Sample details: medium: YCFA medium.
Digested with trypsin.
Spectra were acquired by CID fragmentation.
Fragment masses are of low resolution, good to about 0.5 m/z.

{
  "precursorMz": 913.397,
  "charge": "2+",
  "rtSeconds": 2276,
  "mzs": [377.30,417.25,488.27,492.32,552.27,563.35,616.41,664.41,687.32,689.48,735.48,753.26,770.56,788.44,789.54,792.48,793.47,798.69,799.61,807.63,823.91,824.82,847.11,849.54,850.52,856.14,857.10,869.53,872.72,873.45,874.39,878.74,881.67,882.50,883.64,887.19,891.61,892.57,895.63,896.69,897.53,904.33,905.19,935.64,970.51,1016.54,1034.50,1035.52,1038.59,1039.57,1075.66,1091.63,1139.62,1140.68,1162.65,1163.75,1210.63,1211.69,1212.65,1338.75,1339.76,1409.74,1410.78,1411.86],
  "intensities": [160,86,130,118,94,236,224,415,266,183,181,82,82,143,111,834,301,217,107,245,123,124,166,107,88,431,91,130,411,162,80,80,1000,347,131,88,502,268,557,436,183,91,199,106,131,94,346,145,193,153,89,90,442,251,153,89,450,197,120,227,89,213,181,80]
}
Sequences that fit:
#1 DPGM[Oxidation]AQATM[Oxidation]VGATADAMR (98%)
Formula: C71H120N22O28S3; Calculated monoisotopic mass: 1824.7805 Da; Intensity explained: 57%; From protein: Membrane protease subunit, stomatin/prohibitin family, contains C-terminal Zn-ribbon domain (SAMN02745229_00391, A0A1M5ST47); Location: 283-300; Taxon: Butyrivibrio fibrisolvens; Observed mass: 1824.779 Da
Ions assigned: y3 377.30, b4 417.25, b5 488.27, y4 492.32, y5 563.35, b6 616.41, y6 664.41, b7 687.32, y7 735.48, b8 788.44, y8 792.48, y8 isotope 793.47, y16 2+ 807.63, y17 2+ 856.14, y9 891.61, y9 isotope 892.57, b10-H2O 1016.54, b10 1034.50, b10 isotope 1035.52, y10 1038.59, y10 isotope 1039.57, b11 1091.63, y11 1139.62, y11 isotope 1140.68, b12 1162.65, b12 isotope 1163.75, y12 1210.63, y12 isotope 1211.69, y13 1338.75, y13 isotope 1339.76, y14 1409.74, y14 isotope 1410.78